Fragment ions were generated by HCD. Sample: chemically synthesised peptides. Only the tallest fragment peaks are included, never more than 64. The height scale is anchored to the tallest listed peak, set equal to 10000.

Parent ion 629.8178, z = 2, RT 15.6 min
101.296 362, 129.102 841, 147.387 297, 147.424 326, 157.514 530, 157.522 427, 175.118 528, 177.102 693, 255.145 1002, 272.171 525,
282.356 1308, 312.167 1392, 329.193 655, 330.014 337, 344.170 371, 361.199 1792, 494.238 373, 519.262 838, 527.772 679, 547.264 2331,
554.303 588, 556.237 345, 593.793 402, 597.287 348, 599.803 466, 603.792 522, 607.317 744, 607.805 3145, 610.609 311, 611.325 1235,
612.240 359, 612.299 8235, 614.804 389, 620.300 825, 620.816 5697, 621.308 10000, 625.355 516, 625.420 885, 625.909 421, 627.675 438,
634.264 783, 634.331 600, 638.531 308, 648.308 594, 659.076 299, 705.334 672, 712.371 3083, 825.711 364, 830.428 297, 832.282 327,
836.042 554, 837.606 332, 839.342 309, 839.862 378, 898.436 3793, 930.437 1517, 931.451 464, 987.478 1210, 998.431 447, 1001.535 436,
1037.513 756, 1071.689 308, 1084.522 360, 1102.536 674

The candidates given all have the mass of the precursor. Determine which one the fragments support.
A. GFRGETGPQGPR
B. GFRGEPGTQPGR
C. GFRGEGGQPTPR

(A)

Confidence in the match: secure, 99%
Peak annotations:
  175.118 y1
  272.171 y2
  329.193 y3
  554.303 y5
  611.325 y6
  712.371 y7
  898.436 y9
  527.772 y10^2+
  361.199 b3
  547.264 b5
  648.308 b6
  705.334 b7
  930.437 b9
  987.478 b10
  494.238 b10^2+
  1084.522 b11
  255.145 y2-NH3
  312.167 y3-NH3
  1037.513 y10-NH3
  519.262 y10-NH3^2+
  344.170 b3-NH3
  177.102 a2
  620.816 precursor-H2O^2+
  621.308 precursor-NH3^2+